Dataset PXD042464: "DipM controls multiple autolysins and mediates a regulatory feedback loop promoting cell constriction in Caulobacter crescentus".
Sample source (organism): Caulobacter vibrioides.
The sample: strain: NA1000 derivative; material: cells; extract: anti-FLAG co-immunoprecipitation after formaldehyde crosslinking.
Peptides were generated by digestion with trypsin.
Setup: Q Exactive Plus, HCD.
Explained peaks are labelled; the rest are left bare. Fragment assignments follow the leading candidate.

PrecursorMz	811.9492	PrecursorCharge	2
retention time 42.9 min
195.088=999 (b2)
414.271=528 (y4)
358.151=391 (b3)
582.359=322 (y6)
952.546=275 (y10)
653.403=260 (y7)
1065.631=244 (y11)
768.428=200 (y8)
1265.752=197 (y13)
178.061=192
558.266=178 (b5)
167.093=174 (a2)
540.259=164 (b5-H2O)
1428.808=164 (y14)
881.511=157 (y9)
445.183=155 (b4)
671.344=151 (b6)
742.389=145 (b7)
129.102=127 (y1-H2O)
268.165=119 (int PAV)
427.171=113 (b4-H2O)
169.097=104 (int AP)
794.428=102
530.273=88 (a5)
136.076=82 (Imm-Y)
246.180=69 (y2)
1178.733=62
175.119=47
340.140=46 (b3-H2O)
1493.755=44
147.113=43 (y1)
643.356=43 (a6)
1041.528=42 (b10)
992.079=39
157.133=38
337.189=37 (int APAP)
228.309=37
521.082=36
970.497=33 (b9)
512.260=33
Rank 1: GHYSLLAIDAPAPAVK [very high, 99%]
Mods: none | Precursor error: +0.6 ppm | Matched intensity: 90% | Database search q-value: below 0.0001